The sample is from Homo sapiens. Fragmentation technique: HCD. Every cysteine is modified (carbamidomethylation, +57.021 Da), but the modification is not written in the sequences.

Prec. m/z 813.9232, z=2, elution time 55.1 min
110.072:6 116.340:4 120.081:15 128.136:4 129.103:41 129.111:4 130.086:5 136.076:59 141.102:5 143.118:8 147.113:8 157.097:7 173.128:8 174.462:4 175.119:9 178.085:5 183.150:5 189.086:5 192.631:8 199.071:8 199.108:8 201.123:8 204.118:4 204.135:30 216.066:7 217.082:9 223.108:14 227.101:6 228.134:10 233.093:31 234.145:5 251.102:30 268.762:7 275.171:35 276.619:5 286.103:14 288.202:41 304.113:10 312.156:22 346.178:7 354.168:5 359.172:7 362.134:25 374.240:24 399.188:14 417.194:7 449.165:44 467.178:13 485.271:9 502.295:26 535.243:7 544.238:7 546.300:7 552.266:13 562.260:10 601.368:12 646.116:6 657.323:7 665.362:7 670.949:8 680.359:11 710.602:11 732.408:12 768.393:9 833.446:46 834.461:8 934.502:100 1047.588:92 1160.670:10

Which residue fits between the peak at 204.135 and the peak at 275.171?
Spacing 71.036 -> alanine (A), residue mass 71.037.

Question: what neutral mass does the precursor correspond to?
In daltons, 1625.832, from (m/z − 1.00728) × 2.

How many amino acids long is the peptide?
15 residues long.

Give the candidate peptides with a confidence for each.
YSESILTTMVQVAGK
Match confidence: 0.99

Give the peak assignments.
y9 934.50
y10 1047.59
imm Y 136.08
b4-H2O 449.17
y1-H2O 129.10
y3 275.17
b2-H2O 233.09
b2 251.10
y2 204.14
y5 502.30
b3-H2O 362.13
y4 374.24
internal SES-H2O 286.10
a2 223.11
b4 467.18
y7 732.41
y6 601.37
y13-NH3^2 680.36
internal SES 304.11
y11 1160.67
internal VQ 228.13
y5-NH3 485.27
internal SE 217.08
internal SI 201.12
internal SE-H2O 199.07
y1 147.11
internal SI-CO 173.13
internal MVQ 359.17
y1-NH3 130.09
internal SE-CO 189.09

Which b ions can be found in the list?
b2 and b4.

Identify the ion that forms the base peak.
At m/z 934.502 the ion is y9, which denotes the last 9 residues (TTMVQVAGK), charge 1+.